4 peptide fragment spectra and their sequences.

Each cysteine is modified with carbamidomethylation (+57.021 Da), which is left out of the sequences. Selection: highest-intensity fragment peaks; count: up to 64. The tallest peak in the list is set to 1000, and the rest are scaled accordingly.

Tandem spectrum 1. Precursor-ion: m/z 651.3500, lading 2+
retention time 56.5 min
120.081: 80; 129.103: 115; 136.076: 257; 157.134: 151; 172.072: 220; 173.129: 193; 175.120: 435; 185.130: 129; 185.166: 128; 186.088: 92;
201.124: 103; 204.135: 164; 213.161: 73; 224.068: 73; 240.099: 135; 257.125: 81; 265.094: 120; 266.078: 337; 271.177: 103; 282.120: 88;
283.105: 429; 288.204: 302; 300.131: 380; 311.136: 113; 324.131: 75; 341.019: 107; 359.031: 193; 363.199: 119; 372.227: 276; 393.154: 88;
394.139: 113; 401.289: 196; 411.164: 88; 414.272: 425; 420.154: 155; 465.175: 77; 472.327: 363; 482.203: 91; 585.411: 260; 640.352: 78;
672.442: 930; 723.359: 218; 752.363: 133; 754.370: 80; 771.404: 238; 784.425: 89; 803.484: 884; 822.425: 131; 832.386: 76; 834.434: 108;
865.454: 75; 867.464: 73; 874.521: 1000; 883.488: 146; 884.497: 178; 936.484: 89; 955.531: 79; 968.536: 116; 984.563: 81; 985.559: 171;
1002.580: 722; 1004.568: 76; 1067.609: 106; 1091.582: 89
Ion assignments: {"internal LA-CO": 157.13, "b2": 172.07, "internal SL-CO": 173.13, "y1": 175.12, "internal LA": 185.13, "internal GQ": 186.09, "internal SL": 201.12, "internal QQ": 257.13, "y2-NH3": 271.18, "b3-H2O": 282.12, "b3-NH3": 283.11, "y2": 288.20, "b3": 300.13, "y3": 401.29, "b4-NH3": 411.16, "y4": 472.33, "b5-NH3": 482.20, "y5": 585.41, "y6": 672.44, "y7": 803.48, "y8": 874.52, "y9-H2O": 984.56, "y9-NH3": 985.56, "y9": 1002.58}
Shortlist:
  NGQQAMSLAILR: 90%
Observed mass: 1300.685 Da

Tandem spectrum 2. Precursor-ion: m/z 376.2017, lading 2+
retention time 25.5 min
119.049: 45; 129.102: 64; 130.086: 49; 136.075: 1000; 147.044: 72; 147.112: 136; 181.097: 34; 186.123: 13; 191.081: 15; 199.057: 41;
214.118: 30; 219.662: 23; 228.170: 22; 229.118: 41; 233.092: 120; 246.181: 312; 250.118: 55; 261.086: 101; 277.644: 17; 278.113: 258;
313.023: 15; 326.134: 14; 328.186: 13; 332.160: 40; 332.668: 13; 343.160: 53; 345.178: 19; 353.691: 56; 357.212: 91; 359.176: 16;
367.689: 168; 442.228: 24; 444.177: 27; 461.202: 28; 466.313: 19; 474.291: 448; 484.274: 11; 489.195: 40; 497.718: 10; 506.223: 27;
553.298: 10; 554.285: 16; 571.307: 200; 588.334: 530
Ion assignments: {"y1-H2O": 129.10, "y1-NH3": 130.09, "Y immonium": 136.08, "y1": 147.11, "internal NV-CO": 186.12, "internal NV": 214.12, "y2-H2O": 228.17, "internal VE": 229.12, "y2": 246.18, "a2": 250.12, "b2-NH3": 261.09, "b2": 278.11, "internal VEV": 328.19, "internal NVE": 343.16, "y3-H2O": 357.21, "precursor-NH3²⁺": 367.69, "internal NVEV": 442.23, "y4": 474.29, "b4-NH3": 489.20, "b4": 506.22, "y5-NH3": 571.31, "y5": 588.33}
Shortlist:
  YNVEVK: 90%
Observed mass: 750.389 Da

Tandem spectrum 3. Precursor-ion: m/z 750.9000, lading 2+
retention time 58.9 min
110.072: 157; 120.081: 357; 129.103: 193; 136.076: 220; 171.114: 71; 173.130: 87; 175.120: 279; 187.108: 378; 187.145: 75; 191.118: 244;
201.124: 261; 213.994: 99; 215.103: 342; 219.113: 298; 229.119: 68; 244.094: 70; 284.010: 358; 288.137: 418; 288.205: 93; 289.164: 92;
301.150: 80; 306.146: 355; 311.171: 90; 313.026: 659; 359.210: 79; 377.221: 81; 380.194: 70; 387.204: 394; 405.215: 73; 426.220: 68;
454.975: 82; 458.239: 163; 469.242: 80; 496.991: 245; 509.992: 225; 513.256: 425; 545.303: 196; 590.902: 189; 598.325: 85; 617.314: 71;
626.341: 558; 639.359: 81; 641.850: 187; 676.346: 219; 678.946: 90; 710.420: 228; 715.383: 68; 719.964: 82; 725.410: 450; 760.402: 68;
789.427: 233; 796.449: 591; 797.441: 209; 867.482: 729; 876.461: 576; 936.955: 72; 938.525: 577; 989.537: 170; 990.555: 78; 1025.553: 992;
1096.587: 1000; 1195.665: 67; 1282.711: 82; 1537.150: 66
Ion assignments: {"H immonium": 110.07, "F immonium": 120.08, "internal VA": 171.11, "internal LS-CO": 173.13, "y1": 175.12, "internal SV": 187.11, "a2": 191.12, "internal LS": 201.12, "b2": 219.11, "b3-H2O": 288.14, "y2": 289.16, "internal ASAA": 301.15, "b3": 306.15, "a4": 377.22, "b4-H2O": 387.20, "b4": 405.22, "y3": 426.22, "b5-H2O": 458.24, "y4": 513.26, "y12²⁺": 598.33, "y5": 626.34, "y13²⁺": 641.85, "y14²⁺": 715.38, "y6": 725.41, "y7": 796.45, "y8": 867.48, "y9": 938.53, "y10": 1025.55, "y11": 1096.59, "y12": 1195.67, "y13": 1282.71}
Shortlist:
  AFSVASAAAVLSHNR: 99%
Observed mass: 1499.785 Da

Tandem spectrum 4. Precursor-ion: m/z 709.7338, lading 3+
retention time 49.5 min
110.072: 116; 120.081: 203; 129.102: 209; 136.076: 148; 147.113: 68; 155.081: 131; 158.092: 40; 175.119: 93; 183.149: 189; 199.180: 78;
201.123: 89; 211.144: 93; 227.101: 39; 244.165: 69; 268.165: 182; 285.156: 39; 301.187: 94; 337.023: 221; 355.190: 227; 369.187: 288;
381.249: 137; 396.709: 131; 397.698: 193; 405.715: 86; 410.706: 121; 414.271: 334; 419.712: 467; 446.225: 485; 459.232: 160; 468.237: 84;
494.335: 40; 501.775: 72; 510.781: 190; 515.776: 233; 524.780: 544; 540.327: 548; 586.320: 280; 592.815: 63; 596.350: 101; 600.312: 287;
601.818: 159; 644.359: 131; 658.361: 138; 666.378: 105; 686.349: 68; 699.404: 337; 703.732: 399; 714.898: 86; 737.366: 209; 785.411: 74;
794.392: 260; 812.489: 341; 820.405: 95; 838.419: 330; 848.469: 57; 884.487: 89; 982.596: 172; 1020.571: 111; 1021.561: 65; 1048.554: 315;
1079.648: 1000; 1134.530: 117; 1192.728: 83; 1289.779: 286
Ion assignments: {"H immonium": 110.07, "y1-H2O": 129.10, "y1": 147.11, "internal PG": 155.08, "internal PL-CO": 183.15, "internal SL": 201.12, "internal PL": 211.14, "y2": 244.17, "internal LPG": 268.17, "y3": 301.19, "b6²⁺": 369.19, "internal LPGI": 381.25, "b7-H2O²⁺": 410.71, "y4": 414.27, "b7²⁺": 419.71, "b8-H2O²⁺": 459.23, "b8²⁺": 468.24, "internal PGIII": 494.34, "b9-H2O²⁺": 515.78, "b9²⁺": 524.78, "y11²⁺": 540.33, "y6": 586.32, "b11-H2O²⁺": 592.82, "b5": 600.31, "b11²⁺": 601.82, "b12²⁺": 658.36, "y7": 699.40, "precursor-H2O³⁺": 703.73, "b13²⁺": 714.90, "b6": 737.37, "y8": 812.49, "b7-H2O": 820.41, "b7": 838.42, "b16-H2O²⁺": 848.47, "y10": 982.60, "b9": 1048.55, "y11": 1079.65, "y12": 1192.73, "y13": 1289.78}
Shortlist:
  RSLQDHTPLPGIIIGDIGPK: 99%
Observed mass: 2126.180 Da

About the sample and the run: The sample was sourced from Homo sapiens. Fragmentation used: HCD.